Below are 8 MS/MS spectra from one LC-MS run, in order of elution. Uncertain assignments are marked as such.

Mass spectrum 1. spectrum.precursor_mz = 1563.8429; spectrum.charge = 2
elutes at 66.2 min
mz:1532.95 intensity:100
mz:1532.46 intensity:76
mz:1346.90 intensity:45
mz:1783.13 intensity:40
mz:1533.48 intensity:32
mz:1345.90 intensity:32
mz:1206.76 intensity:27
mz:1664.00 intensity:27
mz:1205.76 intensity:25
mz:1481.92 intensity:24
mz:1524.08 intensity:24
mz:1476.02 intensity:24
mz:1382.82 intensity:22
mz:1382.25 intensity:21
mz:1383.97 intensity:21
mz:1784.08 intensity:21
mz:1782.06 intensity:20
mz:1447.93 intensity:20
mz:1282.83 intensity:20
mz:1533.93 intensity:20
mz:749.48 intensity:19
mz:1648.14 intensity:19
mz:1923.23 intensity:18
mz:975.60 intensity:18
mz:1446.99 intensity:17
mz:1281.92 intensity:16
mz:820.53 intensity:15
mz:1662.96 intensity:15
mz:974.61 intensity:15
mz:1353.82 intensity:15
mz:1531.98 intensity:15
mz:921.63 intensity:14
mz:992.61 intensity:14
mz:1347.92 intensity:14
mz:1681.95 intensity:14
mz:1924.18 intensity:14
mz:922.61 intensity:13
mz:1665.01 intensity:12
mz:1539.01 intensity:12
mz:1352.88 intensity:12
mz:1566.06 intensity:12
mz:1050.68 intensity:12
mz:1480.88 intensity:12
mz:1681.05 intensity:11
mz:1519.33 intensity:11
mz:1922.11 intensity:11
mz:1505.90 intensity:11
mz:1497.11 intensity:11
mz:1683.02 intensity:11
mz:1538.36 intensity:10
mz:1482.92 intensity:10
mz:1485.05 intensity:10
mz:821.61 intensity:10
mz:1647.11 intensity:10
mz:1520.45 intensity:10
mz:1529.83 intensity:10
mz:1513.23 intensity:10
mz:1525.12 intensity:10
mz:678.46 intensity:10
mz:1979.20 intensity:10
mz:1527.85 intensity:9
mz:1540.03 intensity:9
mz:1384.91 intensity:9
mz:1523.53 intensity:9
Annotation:
ion	m/z
y10	1345.90
y11	1446.99
y13	1647.11
y15	1922.11
b3	678.46
b4	749.48
b5	820.53
b6	921.63
b7	992.61
b10	1205.76
b11	1352.88
b12	1480.88
b14	1681.05
b15	1782.06
b7-18	974.61
b14-18	1662.96
b14-17	1664.00
b5+i	821.61
b14-17+i	1665.01
b14+i	1681.95
Putative peptide: (+229.16)-YVWAATAGGVFQSITPVEIDM(+15.99)IVGK(+229.16)
Estimated confidence: 90%
Mods: a TMT 6/10/11-plex tag on the N-terminus, oxidation on M21 and a TMT 6/10/11-plex tag on K25; Calculated mass: 3125.6877 Da; Neutral mass: 3125.671 Da

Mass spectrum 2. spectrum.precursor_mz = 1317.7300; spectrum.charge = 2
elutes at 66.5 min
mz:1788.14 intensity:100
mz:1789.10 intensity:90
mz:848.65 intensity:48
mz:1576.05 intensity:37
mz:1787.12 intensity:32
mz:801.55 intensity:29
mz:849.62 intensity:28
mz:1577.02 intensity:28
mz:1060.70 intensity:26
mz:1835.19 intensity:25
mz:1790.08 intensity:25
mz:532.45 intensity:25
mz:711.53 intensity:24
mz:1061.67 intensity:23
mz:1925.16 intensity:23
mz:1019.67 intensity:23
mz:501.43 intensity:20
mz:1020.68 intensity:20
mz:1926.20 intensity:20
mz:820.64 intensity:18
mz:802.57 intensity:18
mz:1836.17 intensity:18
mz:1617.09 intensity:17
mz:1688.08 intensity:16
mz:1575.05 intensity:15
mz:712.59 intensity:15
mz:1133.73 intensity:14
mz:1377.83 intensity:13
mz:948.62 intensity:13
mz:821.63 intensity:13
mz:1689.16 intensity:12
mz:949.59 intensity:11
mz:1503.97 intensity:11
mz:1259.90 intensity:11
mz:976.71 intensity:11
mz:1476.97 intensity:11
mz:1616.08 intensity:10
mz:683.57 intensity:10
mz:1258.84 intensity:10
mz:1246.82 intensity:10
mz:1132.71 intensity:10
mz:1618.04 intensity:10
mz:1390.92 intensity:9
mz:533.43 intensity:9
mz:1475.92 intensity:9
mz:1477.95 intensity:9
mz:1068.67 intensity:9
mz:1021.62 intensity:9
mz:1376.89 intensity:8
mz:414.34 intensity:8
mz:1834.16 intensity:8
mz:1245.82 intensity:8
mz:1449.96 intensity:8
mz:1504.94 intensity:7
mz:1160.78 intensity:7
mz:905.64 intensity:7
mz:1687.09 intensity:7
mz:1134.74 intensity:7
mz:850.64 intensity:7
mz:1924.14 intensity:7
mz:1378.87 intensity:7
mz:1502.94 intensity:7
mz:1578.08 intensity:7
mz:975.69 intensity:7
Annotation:
ion	m/z
y4	532.45
y7	801.55
y8	948.62
y9	1019.67
y10	1132.71
y11	1245.82
y12	1376.89
y13	1475.92
y14	1575.05
y16	1787.12
y17	1924.14
b2	414.34
b3	501.43
b5	711.53
b6	848.65
b8	1060.70
b10	1258.84
b12	1502.94
b13	1616.08
b14	1687.09
b15	1834.16
a5	683.57
a6	820.64
y4+i	533.43
y7+i	802.57
b6+i	849.62
Putative peptide: (+229.16)-LASPIHPDVVMLIAFPGDILMR
Estimated confidence: 99%
Mods: a TMT 6/10/11-plex tag on the N-terminus; Calculated mass: 2633.4640 Da; Neutral mass: 2633.445 Da

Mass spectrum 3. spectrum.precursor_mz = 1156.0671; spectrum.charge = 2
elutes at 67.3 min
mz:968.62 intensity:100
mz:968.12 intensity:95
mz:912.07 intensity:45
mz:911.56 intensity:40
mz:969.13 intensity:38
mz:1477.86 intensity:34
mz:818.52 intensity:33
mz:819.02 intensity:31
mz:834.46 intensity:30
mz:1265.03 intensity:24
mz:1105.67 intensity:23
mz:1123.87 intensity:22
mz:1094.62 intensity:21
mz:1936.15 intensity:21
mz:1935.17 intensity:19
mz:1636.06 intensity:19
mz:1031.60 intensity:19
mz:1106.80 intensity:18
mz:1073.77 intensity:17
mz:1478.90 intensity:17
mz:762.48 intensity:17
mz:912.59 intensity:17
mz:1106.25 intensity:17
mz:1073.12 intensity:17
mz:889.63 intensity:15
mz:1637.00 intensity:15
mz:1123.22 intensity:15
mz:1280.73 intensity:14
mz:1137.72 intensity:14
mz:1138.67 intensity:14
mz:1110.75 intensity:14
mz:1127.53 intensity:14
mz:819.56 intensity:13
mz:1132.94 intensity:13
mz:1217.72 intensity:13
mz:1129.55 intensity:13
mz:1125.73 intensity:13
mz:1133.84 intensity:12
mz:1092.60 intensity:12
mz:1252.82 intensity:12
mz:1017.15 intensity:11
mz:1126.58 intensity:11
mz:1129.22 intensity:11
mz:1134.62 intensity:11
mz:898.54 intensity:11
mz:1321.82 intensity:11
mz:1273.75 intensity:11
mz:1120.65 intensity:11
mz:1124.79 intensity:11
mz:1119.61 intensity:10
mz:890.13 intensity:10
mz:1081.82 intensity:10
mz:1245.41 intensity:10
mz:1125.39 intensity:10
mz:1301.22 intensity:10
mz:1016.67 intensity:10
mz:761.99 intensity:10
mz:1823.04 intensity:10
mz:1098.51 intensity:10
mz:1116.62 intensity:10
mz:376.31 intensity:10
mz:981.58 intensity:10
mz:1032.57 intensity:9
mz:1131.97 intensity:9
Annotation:
ion	m/z
y9	1031.60
y10	1217.72
y12	1477.86
b6	834.46
b7	981.58
b8	1094.62
b9	1280.73
y9+i	1032.57
y12+i	1478.90
Putative peptide: (+229.16)-SPSMSDFLWGLENSGWLR
Estimated confidence: 60%
Alternatives: other - 40%
Neutral mass: 2310.120 Da

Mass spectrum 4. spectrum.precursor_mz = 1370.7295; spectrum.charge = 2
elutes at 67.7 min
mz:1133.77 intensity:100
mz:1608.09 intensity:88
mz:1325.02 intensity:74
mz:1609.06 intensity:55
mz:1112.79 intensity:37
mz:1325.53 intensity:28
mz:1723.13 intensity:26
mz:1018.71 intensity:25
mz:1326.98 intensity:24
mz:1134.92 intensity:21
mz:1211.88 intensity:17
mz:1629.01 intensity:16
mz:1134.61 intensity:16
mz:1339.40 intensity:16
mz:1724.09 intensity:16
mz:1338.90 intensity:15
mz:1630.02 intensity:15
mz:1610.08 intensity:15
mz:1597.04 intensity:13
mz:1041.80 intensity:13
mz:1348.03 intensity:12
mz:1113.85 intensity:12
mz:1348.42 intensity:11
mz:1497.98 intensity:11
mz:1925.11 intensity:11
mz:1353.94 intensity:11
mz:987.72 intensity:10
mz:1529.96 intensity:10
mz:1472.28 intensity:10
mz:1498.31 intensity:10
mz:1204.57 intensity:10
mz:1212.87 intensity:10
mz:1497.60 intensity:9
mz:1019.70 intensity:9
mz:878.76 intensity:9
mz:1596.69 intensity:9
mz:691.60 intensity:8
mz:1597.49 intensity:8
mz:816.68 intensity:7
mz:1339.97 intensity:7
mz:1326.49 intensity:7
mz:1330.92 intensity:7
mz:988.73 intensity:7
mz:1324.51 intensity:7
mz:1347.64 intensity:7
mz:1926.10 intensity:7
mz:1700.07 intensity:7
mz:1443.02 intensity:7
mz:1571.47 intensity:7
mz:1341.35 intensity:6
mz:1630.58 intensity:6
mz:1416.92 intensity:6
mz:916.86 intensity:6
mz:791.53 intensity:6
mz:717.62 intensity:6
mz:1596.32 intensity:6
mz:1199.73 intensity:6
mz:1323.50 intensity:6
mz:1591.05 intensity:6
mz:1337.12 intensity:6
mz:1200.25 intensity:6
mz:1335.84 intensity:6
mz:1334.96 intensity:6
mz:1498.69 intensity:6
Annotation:
ion	m/z
y5	878.76
y6	1041.80
y7	1112.79
y8	1211.88
y9	1325.02
y11	1608.09
y12	1723.13
y14	1925.11
y18^2	1199.73
b4	717.62
b5	816.68
b7	1018.71
b8	1133.77
b10	1416.92
b11	1529.96
b12	1629.01
b13	1700.07
y11-17	1591.05
b7+i	1019.70
y7+i	1113.85
b8+i	1134.61
y8+i	1212.87
y11+i	1609.06
b12+i	1630.02
y12+i	1724.09
y14+i	1926.10
Putative peptide: (+229.16)-LPYNVSDDPWLVAYNFLQK(+229.16)
Estimated confidence: 99%
Mods: a TMT 6/10/11-plex tag on the N-terminus and a TMT 6/10/11-plex tag on K19; Calculated mass: 2739.4678 Da; Neutral mass: 2739.444 Da

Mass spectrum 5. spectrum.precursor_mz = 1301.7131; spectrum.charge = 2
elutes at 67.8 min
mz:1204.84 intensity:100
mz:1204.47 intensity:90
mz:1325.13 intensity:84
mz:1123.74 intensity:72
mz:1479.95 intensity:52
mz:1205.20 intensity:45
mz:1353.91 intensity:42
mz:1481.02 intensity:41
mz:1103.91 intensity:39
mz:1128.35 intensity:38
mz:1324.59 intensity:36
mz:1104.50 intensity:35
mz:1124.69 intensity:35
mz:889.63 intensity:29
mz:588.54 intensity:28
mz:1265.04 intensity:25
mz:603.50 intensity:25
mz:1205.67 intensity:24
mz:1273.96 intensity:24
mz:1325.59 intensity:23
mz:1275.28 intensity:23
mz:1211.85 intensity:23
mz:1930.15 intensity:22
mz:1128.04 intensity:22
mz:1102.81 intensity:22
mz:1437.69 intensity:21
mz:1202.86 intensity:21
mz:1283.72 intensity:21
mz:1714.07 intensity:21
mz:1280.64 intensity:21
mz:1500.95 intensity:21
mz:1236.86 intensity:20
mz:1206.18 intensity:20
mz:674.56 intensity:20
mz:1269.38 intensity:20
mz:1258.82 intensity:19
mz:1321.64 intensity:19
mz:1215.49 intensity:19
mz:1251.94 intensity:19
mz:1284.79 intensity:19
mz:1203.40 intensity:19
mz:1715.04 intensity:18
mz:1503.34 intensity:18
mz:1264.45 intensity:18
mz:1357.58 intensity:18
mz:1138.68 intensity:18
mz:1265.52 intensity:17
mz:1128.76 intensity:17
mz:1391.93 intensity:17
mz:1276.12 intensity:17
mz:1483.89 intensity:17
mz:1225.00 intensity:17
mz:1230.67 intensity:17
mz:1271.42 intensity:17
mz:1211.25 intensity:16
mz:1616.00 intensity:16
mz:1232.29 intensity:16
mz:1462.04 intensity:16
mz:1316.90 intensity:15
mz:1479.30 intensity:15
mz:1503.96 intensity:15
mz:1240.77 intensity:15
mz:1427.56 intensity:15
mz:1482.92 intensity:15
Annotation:
ion	m/z
y3	588.54
y5	889.63
y7	1102.81
y9	1316.90
y10	1479.95
b3	603.50
b4	674.56
b8	1123.74
b11	1500.95
b13	1714.07
b11-18	1482.92
b11-17	1483.89
b8+i	1124.69
y10+i	1481.02
b13+i	1715.04
Putative peptide: (+229.16)-LLFAGYNDYTINVWDVLK(+229.16)
Estimated confidence: 90%
Mods: a TMT 6/10/11-plex tag on the N-terminus and a TMT 6/10/11-plex tag on K18; Calculated mass: 2601.4249 Da; Neutral mass: 2601.412 Da

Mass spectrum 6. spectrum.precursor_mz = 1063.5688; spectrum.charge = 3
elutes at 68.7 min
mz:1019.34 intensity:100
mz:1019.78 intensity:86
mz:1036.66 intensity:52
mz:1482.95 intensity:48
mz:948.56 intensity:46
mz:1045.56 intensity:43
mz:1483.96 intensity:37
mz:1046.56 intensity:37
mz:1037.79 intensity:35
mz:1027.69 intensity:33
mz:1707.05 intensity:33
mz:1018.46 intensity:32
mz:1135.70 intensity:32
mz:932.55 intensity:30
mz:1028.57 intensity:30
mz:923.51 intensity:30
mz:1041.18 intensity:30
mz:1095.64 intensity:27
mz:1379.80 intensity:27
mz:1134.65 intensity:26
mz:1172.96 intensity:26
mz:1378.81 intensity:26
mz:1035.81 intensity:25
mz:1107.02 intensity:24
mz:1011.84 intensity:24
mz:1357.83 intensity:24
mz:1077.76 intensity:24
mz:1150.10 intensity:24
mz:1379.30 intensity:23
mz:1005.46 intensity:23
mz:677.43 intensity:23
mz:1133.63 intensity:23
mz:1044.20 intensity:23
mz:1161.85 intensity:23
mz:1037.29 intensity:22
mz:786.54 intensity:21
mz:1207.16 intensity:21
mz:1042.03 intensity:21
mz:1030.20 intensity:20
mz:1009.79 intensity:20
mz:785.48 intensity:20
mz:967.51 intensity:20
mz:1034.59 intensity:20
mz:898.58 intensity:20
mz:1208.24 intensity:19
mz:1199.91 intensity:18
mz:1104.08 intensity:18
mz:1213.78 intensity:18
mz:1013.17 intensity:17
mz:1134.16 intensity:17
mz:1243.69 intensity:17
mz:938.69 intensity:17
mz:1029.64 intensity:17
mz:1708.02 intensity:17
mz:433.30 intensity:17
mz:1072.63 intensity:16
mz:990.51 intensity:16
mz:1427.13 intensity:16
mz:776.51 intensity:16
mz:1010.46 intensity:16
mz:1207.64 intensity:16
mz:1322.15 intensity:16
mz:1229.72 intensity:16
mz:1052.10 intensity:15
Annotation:
ion	m/z
y2	433.30
y4	677.43
y5	776.51
y6	923.51
y7	1036.66
y8	1135.70
y11	1482.95
b5	785.48
b6	932.55
b7	1095.64
b12	1707.05
b15^2	1027.69
b17^2	1133.63
b18^2	1207.16
b21^2	1378.81
y11+i	1483.96
b12+i	1708.02
Putative peptide: (+229.16)-NNIDVFYFSTLYPLHVLFVEDGK(+229.16)
Estimated confidence: 90%
Mods: a TMT 6/10/11-plex tag on the N-terminus and a TMT 6/10/11-plex tag on K23; Calculated mass: 3187.7000 Da; Neutral mass: 3187.685 Da

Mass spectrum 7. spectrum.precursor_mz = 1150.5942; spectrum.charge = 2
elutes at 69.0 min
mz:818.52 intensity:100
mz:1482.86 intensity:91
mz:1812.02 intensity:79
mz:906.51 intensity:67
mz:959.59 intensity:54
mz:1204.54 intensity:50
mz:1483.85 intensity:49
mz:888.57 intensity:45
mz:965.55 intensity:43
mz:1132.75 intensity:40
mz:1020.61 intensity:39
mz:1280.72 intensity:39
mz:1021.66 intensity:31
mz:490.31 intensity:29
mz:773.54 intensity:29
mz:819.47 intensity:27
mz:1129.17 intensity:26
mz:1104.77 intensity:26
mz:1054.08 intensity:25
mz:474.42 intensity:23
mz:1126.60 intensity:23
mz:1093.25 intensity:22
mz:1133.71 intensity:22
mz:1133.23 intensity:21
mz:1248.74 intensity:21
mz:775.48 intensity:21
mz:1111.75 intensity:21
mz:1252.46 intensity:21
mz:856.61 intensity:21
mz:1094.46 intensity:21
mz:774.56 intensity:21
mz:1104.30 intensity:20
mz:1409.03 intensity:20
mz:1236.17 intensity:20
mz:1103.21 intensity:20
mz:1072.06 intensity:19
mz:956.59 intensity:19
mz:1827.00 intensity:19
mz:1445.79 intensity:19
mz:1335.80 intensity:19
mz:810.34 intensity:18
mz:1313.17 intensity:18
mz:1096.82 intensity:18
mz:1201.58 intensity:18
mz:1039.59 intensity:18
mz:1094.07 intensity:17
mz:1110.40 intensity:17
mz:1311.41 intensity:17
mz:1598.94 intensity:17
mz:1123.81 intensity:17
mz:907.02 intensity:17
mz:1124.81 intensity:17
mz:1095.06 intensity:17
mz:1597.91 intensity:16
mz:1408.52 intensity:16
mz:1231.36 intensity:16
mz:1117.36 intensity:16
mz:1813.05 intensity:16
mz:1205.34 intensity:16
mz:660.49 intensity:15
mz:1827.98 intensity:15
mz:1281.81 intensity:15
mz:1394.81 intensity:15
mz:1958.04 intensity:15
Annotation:
ion	m/z
y7	906.51
y8	1020.61
y10	1335.80
y11	1482.86
y12	1597.91
y14	1827.00
y15	1958.04
b2	474.42
b5	818.52
b6	965.55
b8	1280.72
b9	1394.81
y6-18	775.48
y7-18	888.57
b5+i	819.47
y8+i	1021.66
b8+i	1281.81
y11+i	1483.85
y12+i	1598.94
y14+i	1827.98
Putative peptide: (+229.16)-LMTQDFWENLYQLTLR
Estimated confidence: 90%
Mods: a TMT 6/10/11-plex tag on the N-terminus; Calculated mass: 2299.1874 Da; Neutral mass: 2299.174 Da

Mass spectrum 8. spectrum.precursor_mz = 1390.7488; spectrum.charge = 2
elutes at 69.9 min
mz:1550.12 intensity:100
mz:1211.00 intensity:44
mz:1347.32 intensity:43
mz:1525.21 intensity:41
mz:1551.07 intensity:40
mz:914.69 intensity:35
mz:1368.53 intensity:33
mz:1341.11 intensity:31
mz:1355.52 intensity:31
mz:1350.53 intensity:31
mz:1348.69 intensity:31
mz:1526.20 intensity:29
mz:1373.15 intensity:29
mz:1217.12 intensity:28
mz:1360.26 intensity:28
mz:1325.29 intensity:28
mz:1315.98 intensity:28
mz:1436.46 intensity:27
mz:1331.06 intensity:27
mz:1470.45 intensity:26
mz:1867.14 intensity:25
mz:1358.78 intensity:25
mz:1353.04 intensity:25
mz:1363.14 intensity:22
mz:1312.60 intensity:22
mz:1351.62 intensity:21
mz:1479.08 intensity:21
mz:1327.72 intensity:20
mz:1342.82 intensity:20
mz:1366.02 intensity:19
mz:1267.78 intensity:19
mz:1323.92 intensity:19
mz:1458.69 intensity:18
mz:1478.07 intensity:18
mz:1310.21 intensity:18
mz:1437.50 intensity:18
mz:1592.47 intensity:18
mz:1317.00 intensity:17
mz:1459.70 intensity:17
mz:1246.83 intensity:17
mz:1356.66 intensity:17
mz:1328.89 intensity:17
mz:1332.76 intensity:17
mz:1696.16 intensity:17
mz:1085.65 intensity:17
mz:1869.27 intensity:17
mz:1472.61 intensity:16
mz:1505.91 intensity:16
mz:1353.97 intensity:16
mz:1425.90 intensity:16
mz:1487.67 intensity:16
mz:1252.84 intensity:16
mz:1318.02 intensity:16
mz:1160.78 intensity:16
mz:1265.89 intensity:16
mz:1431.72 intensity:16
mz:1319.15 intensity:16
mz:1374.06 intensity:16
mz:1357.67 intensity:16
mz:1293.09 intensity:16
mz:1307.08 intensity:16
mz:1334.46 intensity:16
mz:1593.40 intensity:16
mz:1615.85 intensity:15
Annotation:
ion	m/z
y6	914.69
y8	1160.78
y12	1696.16
y20^2	1211.00
b9	1085.65
b15	1867.14
Putative peptide: (+229.16)-MPPSASAVDFFQLFVPDNVLK(+229.16)
Estimated confidence: 60%
Alternatives: other - 40%
Neutral mass: 2779.483 Da

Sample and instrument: Sample origin: Mus musculus. Recorded for this sample: material: cerebral cortex; time: adult; extract: N-glycopeptides (HILIC and multi-lectin enrichment, PNGase F deglycosylated); fraction: 15. Digest: trypsin. Note that the data were acquired on Orbitrap Fusion Lumos with CID fragmentation. Fragment m/z values are accurate only to about 0.5.